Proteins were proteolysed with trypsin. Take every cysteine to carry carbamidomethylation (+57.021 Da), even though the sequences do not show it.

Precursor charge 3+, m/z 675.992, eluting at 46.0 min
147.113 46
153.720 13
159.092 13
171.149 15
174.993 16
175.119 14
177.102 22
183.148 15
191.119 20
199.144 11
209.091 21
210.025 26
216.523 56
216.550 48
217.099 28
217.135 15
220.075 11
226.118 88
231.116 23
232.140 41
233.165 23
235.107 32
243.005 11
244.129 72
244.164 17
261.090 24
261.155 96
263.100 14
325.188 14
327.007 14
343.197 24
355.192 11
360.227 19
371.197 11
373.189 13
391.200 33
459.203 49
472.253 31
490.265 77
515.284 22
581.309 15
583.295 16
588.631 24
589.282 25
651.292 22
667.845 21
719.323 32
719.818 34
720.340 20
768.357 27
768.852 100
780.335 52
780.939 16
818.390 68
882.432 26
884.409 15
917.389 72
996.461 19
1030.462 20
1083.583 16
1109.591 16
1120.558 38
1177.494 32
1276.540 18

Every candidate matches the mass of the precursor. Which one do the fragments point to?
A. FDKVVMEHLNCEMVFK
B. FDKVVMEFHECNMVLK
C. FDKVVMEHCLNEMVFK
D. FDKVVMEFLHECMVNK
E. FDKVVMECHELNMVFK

Best fit: D

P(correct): 99%
Annotation:
* 147.113 = y1
* 171.149 = VV-CO internal
* 199.144 = VV internal
* 231.116 = VM internal
* 235.107 = a2
* 244.129 = y2-NH3
* 261.090 = ME internal
* 261.155 = y2
* 263.100 = b2
* 343.197 = y3-NH3
* 360.227 = y3
* 373.189 = b3-H2O
* 391.200 = b3
* 459.203 = y7^2
* 472.253 = b4-H2O
* 490.265 = b4
* 589.282 = y9^2
* 651.292 = y5
* 719.323 = y11^2
* 768.357 = b12^2
* 768.852 = y12^2
* 780.335 = y6
* 818.390 = y13^2
* 882.432 = y14^2
* 917.389 = y7
* 1030.462 = y8
* 1109.591 = b9